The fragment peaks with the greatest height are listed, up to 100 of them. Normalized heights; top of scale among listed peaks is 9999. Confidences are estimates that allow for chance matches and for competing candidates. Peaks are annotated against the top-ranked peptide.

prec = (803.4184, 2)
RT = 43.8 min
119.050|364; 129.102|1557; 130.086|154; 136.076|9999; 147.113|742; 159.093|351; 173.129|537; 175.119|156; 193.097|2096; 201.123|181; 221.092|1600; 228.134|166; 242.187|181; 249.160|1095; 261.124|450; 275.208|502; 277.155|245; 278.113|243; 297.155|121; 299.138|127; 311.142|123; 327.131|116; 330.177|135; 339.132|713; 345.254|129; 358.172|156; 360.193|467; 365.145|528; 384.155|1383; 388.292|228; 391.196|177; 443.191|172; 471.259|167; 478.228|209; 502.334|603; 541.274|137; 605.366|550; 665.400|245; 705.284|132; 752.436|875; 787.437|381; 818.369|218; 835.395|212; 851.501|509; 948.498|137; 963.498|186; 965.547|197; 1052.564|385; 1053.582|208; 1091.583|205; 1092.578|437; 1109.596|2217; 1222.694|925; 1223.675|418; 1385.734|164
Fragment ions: 129.102 is y1-18 | 130.086 is y1-17 | 136.076 is imm. Y | 147.113 is y1 | 193.097 is a2 | 221.092 is b2 | 228.134 is int NL | 242.187 is int LK | 249.160 is int YL-28 | 275.208 is y2 | 277.155 is int YL | 278.113 is int YN | 299.138 is int YY-28 | 327.131 is int YY | 358.172 is int GSNV | 365.145 is int SYN | 384.155 is b3 | 388.292 is y3 | 391.196 is int YNL | 478.228 is int SYNL | 502.334 is y4 | 665.400 is y5 | 752.436 is y6 | 851.501 is y7 | 965.547 is y8 | 1052.564 is y9 | 1091.583 is y10-18 | 1092.578 is y10-17 | 1109.596 is y10 | 1222.694 is y11 | 1385.734 is y12
Candidate peptides: {"GYYLGSNVSYNLKK": 0.99}
PTMs: none | Molecular formula: C74H112N18O22 | Calculated monoisotopic mass: 1604.8199 Da | Mass error: +1.5 ppm | Cleavages seen: 12 of 13 | Order not shown by the fragments: G1-Y2

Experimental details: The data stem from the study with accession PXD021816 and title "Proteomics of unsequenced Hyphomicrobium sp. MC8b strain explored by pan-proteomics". The sample derives from Hyphomicrobium sp. MC8b. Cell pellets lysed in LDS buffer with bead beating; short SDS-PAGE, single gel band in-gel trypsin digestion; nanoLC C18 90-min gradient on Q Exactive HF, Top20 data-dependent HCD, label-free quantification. Recorded for this sample: strain: MC8b; material: cells; medium: mineral minimal medium; time: exponential phase; genome: PRJEB40967. The protein sample was treated with trypsin for digestion. The measurements were made on Q Exactive HF.